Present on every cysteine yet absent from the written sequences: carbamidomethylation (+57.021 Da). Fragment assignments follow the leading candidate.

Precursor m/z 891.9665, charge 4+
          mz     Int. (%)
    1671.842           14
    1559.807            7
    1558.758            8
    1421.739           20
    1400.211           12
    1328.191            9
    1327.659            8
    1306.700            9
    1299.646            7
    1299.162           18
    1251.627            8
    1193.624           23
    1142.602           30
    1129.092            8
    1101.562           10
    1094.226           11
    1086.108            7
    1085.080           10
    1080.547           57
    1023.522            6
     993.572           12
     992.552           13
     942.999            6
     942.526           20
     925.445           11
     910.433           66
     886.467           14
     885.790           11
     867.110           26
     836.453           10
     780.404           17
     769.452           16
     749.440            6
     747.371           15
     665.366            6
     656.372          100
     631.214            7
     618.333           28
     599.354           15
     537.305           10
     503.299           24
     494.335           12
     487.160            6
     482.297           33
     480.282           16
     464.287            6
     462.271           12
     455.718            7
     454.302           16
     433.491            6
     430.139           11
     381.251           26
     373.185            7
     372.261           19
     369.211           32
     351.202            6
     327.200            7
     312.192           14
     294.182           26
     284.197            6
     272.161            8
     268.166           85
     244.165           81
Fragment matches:
244.165	y(2) +PK
372.261	y(3) +K
503.299	y(4) +M
618.333	y(5) +D
747.371	y(6) +E
910.433	y(7) +Y
455.718	y(7)++
1023.522	y(8) +I
1080.547	y(9) +G
1193.624	y(10) +L
1306.700	y(11) +L
1421.739	y(12) +D
836.453	y(14)++ +LH
942.526	y(16)++ +LV
1299.162	y(23)++
1327.659	y(24)++ +G
1328.191	b(27)++
268.166	b(3)-H2O
272.161	int. TIG
284.197	int. IGI
294.182	int. PTI-H2O
312.192	int. PTI
369.211	int. PTIG
430.139	int. PGCD
482.297	int. PTIGI
487.160	int. PGCDG
ID: VSVPTIGIGSGPGCDGQVLVLHDLLGIYEDMKPK
Assignment confidence: 0.90
Mods: only the fixed ones
Chemical formula: C158H258N40O49S2
Calculated monoisotopic mass: 3563.8368 Da
Error: +0.0 ppm
Intensity explained: 55%
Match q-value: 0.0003
Protein match: 3-methyl-2-oxobutanoate hydroxymethyltransferase (panB, A0A060HQJ9)
Position in protein: 200-233
Neutral mass: 3563.837 Da

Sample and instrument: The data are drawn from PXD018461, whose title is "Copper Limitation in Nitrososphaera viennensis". This one is from Nitrososphaera viennensis EN76. Conditions of this sample: strain: EN76; material: cells; treatment: copper limitation (TETA chelator); time: 13 days; extract: TRIzol protein extract. The proteins had been digested by trypsin. Recorded on Q Exactive Plus. Charge deconvolution was applied to those fragments whose charge was readable.